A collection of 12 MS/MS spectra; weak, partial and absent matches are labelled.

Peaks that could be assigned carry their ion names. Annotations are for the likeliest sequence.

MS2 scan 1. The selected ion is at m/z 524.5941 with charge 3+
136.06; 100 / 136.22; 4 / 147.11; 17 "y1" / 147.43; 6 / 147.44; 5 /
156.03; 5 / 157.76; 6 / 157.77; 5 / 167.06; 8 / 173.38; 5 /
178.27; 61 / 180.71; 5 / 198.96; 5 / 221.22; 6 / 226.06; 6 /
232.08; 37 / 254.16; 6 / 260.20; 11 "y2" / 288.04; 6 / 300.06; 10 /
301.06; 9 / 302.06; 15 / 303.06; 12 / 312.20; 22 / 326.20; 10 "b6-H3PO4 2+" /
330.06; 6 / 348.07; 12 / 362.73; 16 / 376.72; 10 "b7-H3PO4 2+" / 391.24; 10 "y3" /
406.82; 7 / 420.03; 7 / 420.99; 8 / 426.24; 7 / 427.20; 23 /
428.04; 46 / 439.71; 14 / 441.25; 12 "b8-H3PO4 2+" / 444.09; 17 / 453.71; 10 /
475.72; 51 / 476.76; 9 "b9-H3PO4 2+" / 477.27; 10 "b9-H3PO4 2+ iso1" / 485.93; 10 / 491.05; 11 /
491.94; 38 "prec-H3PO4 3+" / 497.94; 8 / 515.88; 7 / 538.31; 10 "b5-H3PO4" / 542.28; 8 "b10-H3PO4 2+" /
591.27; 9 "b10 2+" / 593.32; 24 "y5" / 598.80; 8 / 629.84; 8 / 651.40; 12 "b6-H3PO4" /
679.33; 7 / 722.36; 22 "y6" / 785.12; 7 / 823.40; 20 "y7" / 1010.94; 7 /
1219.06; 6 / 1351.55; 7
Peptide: SKRPS[+79.9663]ITEAMMLK
Match confidence: possible
Alternative assignments: S[+79.9663]KRPSITEAMMLK [possible]

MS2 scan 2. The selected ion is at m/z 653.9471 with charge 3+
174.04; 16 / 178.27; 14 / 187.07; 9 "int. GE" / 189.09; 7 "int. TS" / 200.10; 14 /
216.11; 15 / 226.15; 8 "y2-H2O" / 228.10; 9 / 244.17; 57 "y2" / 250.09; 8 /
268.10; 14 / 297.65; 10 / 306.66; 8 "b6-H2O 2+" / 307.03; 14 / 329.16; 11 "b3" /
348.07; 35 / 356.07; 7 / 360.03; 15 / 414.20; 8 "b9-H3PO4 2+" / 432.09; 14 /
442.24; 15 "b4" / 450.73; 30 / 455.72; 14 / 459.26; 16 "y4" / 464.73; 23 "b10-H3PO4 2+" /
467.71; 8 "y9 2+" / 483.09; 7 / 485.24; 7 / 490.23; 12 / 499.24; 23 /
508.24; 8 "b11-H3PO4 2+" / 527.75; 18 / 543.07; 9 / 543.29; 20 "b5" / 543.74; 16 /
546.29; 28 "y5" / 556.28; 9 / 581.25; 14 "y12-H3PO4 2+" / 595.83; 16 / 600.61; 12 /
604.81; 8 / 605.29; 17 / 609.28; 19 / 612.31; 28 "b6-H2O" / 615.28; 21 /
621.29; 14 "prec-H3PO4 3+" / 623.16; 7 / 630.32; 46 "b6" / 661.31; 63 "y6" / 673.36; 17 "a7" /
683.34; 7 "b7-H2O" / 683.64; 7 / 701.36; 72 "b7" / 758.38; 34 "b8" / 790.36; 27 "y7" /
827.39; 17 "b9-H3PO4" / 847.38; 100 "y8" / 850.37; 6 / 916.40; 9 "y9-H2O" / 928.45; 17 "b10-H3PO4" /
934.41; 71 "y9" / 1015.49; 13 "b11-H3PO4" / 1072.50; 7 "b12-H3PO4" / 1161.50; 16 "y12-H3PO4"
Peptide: RGDITSAGS[+79.9663]TSGEDSSQPK
Match confidence: confident
Modified residues: phosphorylation on S9; Share of listed intensity explained: 64%; Cleavages seen: 13 of 18

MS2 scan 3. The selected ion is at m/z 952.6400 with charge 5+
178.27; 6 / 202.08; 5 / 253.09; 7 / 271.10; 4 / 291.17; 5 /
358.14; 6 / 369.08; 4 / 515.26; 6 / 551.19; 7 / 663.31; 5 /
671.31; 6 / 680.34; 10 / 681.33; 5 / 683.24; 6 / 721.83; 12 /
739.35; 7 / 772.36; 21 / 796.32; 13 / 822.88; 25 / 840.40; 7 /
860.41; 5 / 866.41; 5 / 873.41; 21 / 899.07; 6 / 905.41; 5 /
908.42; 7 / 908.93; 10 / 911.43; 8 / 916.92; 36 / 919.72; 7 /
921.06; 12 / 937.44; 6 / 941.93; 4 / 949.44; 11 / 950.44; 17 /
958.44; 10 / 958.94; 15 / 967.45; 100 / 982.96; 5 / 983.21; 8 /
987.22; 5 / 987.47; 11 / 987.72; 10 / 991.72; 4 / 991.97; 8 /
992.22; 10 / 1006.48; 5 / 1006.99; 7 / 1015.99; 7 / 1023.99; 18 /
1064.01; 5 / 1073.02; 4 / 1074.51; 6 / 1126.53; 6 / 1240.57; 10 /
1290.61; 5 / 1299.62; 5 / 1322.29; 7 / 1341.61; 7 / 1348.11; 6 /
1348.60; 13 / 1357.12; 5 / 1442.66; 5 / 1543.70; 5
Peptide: no reliable match

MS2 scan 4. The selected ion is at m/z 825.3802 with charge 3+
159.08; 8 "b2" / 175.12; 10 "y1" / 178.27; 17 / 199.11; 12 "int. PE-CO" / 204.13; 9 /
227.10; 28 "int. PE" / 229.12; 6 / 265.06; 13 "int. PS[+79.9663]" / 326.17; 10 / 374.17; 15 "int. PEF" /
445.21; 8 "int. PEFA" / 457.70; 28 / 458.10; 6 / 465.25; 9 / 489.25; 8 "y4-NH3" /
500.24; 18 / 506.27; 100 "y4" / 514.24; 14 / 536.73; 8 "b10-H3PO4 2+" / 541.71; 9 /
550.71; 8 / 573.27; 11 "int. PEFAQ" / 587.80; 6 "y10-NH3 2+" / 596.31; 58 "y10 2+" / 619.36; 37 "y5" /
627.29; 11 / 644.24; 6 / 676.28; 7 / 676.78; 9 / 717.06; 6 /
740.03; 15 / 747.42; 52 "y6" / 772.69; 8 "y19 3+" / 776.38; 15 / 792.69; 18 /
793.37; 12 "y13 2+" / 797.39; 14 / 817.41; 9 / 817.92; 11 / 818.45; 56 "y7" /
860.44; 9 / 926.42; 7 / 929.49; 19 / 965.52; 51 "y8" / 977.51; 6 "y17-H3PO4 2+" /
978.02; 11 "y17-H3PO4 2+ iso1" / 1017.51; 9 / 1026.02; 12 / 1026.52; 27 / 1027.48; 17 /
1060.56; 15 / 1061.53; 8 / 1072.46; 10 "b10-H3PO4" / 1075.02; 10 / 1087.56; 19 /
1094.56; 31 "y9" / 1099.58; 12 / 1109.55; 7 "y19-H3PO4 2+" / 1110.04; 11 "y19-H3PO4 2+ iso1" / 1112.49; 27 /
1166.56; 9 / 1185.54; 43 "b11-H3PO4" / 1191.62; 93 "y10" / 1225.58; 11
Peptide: SAPS[+79.9663]PVRNNS[+79.9663]LPEFAQLPSFR
Match confidence: probable
Modified residues: phosphorylation on S4 and phosphorylation on S10; Share of listed intensity explained: 61%; Cleavages seen: 10 of 20

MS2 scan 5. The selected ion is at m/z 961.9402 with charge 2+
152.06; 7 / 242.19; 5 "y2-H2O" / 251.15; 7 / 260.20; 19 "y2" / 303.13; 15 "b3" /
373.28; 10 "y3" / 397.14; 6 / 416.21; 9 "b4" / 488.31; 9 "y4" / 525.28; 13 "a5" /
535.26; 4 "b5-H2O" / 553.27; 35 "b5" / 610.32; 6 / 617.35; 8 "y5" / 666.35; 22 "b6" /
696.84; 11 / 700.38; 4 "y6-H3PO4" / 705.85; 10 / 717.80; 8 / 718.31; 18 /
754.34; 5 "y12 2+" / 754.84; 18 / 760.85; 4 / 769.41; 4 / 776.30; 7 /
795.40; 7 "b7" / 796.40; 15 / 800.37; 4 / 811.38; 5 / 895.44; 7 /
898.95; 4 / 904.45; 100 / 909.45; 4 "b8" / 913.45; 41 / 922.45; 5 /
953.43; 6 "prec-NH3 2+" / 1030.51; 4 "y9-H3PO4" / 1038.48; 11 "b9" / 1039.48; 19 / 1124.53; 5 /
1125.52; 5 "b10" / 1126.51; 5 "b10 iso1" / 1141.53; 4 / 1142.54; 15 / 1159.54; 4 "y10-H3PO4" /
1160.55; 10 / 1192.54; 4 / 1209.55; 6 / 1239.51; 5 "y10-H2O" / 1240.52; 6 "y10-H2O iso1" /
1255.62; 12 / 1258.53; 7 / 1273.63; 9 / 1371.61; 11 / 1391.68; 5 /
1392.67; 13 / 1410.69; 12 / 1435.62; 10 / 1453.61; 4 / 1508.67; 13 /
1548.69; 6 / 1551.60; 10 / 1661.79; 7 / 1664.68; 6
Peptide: SSQIHIENEST[+79.9663]EDILK
Match confidence: probable
Alternative assignments: SSQIHIENES[+79.9663]TEDILK [unlikely]
Modified residues: phosphorylation on T11; Share of listed intensity explained: 31%; Cleavages seen: 12 of 15

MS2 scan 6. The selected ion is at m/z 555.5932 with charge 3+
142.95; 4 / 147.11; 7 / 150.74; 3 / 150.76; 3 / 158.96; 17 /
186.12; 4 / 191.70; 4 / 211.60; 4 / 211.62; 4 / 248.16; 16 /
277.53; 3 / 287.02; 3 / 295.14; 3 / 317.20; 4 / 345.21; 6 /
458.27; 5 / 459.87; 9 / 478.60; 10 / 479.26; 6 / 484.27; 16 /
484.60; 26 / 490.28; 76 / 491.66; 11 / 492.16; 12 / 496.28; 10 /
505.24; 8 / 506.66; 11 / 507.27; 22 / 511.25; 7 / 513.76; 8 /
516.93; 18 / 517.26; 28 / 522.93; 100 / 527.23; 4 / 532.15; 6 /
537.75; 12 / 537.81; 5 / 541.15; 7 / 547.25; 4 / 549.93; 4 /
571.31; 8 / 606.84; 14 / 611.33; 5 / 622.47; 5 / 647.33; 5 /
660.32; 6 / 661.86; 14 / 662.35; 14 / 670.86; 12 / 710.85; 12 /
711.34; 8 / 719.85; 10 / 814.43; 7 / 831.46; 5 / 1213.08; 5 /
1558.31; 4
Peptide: no peptide assigned

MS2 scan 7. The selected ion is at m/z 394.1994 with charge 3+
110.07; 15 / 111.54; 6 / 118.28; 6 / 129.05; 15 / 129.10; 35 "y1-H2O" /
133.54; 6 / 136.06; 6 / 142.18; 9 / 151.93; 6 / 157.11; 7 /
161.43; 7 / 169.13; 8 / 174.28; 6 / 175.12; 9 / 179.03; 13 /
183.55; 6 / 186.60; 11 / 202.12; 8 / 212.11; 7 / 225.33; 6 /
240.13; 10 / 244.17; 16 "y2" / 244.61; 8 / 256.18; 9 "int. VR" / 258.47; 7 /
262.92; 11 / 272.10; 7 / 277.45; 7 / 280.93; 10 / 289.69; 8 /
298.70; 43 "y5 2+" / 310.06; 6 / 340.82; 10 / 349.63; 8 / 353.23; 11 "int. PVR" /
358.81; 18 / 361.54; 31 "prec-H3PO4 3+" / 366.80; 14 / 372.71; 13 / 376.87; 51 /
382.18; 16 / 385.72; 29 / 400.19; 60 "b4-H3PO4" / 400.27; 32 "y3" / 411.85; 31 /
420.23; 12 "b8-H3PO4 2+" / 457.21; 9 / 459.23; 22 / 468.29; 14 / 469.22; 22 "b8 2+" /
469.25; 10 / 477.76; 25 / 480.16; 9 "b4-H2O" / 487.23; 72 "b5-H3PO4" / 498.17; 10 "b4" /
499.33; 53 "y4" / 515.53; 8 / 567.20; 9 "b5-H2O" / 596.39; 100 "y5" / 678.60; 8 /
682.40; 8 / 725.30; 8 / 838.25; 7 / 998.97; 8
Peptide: S[+79.9663]RSSSPVRPK
Match confidence: probable
Modified residues: phosphorylation on S1; Share of listed intensity explained: 49%; Cleavages seen: 5 of 9

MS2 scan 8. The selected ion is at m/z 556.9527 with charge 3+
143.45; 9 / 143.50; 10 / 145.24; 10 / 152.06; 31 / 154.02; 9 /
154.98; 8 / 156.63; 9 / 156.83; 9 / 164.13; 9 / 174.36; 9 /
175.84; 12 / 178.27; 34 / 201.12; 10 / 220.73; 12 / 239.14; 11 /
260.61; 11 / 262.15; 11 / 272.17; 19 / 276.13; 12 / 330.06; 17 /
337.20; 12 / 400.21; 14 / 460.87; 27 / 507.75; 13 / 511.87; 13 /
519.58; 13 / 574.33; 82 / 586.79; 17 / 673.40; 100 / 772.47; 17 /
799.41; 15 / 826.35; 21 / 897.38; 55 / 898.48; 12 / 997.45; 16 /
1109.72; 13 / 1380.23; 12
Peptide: no reliable match

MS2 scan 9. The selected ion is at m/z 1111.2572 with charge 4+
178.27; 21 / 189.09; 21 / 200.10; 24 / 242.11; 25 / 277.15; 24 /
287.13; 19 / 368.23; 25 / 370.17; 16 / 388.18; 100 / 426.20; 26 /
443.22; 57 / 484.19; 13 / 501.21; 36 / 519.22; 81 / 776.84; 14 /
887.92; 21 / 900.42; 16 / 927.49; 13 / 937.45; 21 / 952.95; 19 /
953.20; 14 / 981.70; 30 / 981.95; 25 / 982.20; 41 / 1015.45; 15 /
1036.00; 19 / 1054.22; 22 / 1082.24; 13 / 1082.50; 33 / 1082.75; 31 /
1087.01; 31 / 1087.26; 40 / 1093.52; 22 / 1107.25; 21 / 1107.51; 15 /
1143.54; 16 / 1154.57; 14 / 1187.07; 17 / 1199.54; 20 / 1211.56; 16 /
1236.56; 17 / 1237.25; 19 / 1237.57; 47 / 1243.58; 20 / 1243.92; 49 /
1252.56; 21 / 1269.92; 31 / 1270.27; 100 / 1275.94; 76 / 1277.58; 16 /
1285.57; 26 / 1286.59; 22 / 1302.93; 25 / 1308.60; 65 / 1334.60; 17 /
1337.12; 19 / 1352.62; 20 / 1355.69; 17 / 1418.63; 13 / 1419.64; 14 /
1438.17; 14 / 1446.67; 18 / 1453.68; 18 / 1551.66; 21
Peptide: unidentified

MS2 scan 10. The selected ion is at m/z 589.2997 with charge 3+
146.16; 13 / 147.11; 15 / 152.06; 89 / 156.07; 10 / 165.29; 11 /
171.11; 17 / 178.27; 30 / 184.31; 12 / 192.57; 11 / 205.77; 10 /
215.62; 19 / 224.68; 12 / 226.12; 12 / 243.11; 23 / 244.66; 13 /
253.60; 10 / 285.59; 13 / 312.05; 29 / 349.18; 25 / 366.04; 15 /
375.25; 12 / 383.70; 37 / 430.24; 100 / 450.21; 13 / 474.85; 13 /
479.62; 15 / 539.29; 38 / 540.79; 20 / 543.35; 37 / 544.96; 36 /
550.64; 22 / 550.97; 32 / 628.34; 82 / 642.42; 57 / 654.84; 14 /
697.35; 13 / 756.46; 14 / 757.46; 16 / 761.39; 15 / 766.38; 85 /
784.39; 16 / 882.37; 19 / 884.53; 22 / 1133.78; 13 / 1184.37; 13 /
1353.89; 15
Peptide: unknown

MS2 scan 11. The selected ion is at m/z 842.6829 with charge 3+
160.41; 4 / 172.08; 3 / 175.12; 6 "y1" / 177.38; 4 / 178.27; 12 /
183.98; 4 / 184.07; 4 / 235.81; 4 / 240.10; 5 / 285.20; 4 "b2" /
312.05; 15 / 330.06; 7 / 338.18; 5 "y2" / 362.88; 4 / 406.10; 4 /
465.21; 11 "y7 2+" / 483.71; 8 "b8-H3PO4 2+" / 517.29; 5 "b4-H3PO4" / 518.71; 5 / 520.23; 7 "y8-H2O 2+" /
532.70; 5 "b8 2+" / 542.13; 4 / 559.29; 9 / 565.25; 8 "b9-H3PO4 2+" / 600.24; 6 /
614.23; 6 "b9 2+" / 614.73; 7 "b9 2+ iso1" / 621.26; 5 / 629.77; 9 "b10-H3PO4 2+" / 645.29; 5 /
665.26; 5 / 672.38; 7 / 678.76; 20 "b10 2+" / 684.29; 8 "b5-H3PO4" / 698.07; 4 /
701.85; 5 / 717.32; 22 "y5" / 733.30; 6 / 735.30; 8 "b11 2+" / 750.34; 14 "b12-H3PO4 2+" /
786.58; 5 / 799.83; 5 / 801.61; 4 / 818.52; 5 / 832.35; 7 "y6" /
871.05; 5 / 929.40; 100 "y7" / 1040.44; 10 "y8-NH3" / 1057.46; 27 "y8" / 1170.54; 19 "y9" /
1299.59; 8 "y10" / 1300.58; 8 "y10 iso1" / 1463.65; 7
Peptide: KRS[+79.9663]YS[+79.9663]PNAYEIQPDYSEYR
Match confidence: confident
Modified residues: phosphorylation on S3 and phosphorylation on S5; Share of listed intensity explained: 68%; Cleavages seen: 10 of 18

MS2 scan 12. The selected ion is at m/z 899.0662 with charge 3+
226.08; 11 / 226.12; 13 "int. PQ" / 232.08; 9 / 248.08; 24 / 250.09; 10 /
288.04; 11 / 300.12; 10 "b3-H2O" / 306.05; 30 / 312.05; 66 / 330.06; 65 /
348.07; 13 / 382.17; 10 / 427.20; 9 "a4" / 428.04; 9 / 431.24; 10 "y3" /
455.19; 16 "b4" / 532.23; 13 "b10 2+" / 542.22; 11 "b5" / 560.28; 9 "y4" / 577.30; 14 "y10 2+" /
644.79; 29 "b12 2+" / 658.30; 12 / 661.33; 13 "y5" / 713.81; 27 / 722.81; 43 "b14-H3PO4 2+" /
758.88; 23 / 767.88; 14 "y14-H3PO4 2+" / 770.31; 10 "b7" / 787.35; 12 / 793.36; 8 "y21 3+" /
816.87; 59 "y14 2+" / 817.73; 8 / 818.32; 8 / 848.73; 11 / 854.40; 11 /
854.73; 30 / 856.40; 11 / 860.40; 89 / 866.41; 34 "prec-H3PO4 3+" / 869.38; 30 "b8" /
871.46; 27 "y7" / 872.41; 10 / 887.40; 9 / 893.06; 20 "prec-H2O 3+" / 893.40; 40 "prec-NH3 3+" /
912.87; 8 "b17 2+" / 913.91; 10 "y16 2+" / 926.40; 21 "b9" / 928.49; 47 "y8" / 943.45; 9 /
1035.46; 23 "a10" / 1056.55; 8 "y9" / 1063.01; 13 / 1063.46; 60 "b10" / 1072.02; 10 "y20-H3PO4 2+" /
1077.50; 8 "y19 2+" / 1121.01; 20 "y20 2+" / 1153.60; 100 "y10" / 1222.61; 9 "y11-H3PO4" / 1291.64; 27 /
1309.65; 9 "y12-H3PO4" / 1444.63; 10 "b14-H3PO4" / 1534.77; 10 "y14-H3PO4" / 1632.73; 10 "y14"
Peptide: [+42.0106]-SSTHSNNVGHPQSS[+79.9663]PQGPLTEQQR
Match confidence: probable
Modified residues: acetylation on the N-terminus and phosphorylation on S14; Share of listed intensity explained: 58%; Cleavages seen: 15 of 23

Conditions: Organisms in this study: Saccharomyces cerevisiae and Homo sapiens. Mass spectrometer used: Orbitrap Fusion Lumos.